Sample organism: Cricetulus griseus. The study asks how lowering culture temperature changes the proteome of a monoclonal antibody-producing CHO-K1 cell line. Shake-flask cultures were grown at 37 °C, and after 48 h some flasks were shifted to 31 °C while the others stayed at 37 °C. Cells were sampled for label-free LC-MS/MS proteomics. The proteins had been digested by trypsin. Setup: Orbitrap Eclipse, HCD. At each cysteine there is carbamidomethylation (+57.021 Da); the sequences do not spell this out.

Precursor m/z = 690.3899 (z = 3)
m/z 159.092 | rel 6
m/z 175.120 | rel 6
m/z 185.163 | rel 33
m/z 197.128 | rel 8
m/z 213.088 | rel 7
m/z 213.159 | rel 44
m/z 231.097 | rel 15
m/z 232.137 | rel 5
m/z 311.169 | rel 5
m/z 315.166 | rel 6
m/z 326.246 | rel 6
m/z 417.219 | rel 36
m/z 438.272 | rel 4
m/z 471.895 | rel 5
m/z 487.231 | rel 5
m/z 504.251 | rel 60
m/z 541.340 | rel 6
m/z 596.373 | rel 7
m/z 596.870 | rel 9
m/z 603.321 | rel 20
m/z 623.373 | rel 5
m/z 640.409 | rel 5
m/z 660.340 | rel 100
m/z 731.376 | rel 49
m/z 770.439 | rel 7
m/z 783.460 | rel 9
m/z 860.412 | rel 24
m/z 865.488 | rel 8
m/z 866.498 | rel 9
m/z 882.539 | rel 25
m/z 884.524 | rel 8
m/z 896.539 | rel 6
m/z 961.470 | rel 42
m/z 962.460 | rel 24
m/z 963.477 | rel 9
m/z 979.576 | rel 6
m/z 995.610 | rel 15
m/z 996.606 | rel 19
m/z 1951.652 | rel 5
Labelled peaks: y(1) +R = 175.120, y(2) +G = 232.137, y(4) +GQ = 417.219, y(5) +S = 504.251, y(6) +V = 603.321, y(7) +G = 660.340, y(8) +A = 731.376, y(9) +E = 860.412, y(10) +T = 961.470, b(2) +VL = 213.159, b(3) +I = 326.246, b(6) +SNL = 640.409, b(8) +LE = 882.539, b(9) +L = 995.610, y(5)-NH3 = 487.231, b(6)-NH3 = 623.373, b(8)-NH3 = 865.488, a(2) = 185.163, internal TE-H2O = 213.088, internal TE = 231.097, internal ISN = 315.166
Ranking:
- VLISNLLELLTEAGVSGQGR [very strong]
Modified residues: none
Explained intensity: 77%
Bonds covered: 14 of 19
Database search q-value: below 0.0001
Measured neutral mass: 2068.148 Da